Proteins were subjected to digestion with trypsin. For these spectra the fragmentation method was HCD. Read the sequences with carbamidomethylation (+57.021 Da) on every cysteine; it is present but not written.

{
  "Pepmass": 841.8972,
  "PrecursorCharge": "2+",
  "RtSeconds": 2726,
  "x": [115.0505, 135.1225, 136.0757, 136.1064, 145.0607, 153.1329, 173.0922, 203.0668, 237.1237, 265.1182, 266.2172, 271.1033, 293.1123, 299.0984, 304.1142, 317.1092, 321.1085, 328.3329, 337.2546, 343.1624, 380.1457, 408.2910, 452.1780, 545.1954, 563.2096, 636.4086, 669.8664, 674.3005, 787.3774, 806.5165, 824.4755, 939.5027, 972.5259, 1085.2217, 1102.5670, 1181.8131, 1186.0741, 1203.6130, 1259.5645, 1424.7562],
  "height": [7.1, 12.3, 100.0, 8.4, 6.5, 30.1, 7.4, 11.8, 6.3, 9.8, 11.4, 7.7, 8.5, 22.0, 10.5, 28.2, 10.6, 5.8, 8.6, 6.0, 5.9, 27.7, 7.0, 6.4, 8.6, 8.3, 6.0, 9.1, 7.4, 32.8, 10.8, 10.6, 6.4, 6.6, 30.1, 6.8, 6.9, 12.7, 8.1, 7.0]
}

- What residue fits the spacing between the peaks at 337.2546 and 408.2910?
  It works out to 71.0364, which fits alanine (A) (residue mass 71.0371).

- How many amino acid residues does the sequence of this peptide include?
  16 residues in total.

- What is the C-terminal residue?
  That is lysine (K).

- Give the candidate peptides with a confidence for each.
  {"SDGGYTYDTSDLAAIK(+6.02)": "secure, 99%"}

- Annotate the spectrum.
  Y immonium (136.0757) | y1+ (153.1329) | y10+ (1102.5670) | b4+ (317.1092) | y4+ (408.2910) | b4-H2O+ (299.0984) | y11+ (1203.6130) | y1-H2O+ (135.1225) | b2+ (203.0668) | y2+ (266.2172) | y8+ (824.4755) | y9+ (939.5027) | DTS internal (304.1142) | YT internal (265.1182) | b6-H2O+ (563.2096) | y3+ (337.2546) | y1-NH3+ (136.1064) | y6+ (636.4086) | GG internal (115.0505) | YT-CO internal (237.1237) | TYD internal (380.1457)

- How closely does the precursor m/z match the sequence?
  The deviation from the calculated m/z of 841.8962 is +1.2 ppm.

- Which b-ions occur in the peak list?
  b2 and b4.

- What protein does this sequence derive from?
  Arginine--tRNA ligase, cytoplasmic (Rars1, Q9D0I9), residues 378 to 393.